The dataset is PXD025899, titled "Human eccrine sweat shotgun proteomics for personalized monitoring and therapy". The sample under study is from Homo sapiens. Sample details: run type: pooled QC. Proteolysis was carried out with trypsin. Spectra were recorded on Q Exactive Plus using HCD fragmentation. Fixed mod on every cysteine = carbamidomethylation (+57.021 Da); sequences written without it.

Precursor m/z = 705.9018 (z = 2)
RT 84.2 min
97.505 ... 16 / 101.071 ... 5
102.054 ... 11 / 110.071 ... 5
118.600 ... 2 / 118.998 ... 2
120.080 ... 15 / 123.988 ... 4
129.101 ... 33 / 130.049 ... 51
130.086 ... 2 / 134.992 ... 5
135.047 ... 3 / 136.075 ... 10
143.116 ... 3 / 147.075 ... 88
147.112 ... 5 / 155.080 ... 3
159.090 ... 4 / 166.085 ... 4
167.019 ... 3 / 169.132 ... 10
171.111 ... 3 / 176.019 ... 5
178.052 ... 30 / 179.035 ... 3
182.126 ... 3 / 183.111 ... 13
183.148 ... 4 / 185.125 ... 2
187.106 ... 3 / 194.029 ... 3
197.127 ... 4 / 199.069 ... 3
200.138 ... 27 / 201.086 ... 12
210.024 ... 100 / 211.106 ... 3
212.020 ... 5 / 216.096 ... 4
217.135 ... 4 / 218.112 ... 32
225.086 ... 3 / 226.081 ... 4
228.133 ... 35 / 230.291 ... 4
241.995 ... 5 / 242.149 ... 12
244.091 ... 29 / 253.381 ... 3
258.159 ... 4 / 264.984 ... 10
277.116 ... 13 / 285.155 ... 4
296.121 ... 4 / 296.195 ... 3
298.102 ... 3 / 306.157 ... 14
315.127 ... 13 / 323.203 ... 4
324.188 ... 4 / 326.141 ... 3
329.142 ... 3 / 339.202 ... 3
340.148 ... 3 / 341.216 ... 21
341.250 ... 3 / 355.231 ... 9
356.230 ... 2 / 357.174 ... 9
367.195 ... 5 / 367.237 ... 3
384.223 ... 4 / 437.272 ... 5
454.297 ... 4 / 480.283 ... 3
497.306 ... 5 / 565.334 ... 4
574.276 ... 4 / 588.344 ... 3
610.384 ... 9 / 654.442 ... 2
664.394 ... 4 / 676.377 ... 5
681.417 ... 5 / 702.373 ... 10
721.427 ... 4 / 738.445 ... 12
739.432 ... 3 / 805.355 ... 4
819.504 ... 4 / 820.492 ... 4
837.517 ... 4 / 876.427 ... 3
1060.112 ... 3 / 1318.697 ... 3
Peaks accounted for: 147.08 y1+ | 218.11 y2+ | 574.28 y5+ | 228.13 b2+ | 341.22 b3+ | 454.30 b4+ | 681.42 b6+ | 738.45 b7+ | 837.52 b8+ | 130.05 y1-NH3+ | 201.09 y2-NH3+ | 329.14 y3-H2O+ | 211.11 b2-NH3+ | 323.20 b3-H2O+ | 324.19 b3-NH3+ | 437.27 b4-NH3+ | 565.33 b5-NH3+ | 664.39 b6-NH3+ | 721.43 b7-NH3+ | 819.50 b8-H2O+ | 820.49 b8-NH3+ | 101.07 a1+ | 200.14 a2+ | 285.16 internal QVG | 315.13 internal NEA | 355.23 internal ILQ | 357.17 internal INE | 384.22 internal QVGV | 102.05 E immonium
Sequence: QVILQVGVINEAQ
Posterior probability: 99%
Modified residues: none; Molecular formula: C62H107N17O20; Monoisotopic mass: 1409.7878 Da; Precursor error: +0.9 ppm; Bond coverage: 8 of 12; Source protein: Desmocollin-1 (DSC1, Q08554); Protein's organism: Homo sapiens; Cleavage: one end was not made by the enzyme; Order taken from the database: Q1-V2, Q5-V6, I9-E11